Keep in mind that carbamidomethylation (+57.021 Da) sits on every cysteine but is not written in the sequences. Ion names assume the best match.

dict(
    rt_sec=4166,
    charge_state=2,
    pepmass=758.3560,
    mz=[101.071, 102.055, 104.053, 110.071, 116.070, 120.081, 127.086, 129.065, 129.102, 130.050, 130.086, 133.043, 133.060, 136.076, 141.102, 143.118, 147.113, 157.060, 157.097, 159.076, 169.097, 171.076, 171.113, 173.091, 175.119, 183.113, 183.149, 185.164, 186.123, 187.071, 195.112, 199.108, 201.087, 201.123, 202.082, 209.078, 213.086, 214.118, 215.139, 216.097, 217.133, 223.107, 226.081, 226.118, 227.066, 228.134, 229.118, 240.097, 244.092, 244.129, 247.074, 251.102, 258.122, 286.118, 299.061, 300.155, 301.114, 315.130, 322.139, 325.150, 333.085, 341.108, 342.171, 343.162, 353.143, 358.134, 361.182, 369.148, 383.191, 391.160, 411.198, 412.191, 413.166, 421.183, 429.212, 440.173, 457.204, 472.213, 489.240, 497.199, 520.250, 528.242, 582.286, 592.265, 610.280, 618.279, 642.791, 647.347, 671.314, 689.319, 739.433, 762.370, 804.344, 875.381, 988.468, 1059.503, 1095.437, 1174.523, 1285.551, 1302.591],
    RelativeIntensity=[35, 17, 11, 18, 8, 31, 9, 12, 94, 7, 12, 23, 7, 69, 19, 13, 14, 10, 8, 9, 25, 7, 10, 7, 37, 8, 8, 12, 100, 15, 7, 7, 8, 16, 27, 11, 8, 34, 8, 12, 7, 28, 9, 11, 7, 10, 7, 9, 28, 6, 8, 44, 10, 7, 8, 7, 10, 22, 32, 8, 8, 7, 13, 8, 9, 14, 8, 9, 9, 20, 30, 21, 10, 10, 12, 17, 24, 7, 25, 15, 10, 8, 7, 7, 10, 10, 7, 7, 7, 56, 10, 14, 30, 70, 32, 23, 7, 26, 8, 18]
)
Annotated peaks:
mz,ion
361.182,y(3)
489.240,y(4)
618.279,y(5)
689.319,y(6)
804.344,y(7)
875.381,y(8)
988.468,y(9)
1059.503,y(10)
1174.523,y(11)
1302.591,y(12)
214.118,b(2)
342.171,b(3)
457.204,b(4)
528.242,b(5)
130.050,y(1)-H2O
187.071,y(2)-H2O
472.213,y(4)-NH3
671.314,y(6)-H2O
1285.551,y(12)-NH3
642.791,y(12)-H2O 2+
325.150,b(3)-NH3
440.173,b(4)-NH3
186.123,a(2)
300.155,internal-DAI
315.130,internal-QDA
343.162,internal-VQD
101.071,immonium Q
102.055,immonium E
Best candidate: NVQDAIADAEQRGE [firm]
Elemental formula: C60H98N20O26 | Calculated monoisotopic mass: 1514.6961 Da | Explained intensity: 37% | From protein: Keratin, type II cytoskeletal 2 epidermal (KRT2, P35908) | Position in protein: 419-432 | Peptide ends: one end was not made by the enzyme

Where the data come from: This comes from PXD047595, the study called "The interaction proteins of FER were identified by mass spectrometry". Sample source (organism): Arabidopsis thaliana. Sample conditions: genotype: FER-GFP transgenic; treatment: FER-GFP pull-down. The digesting enzyme was trypsin. Note that the data were acquired on Q Exactive Plus with HCD fragmentation.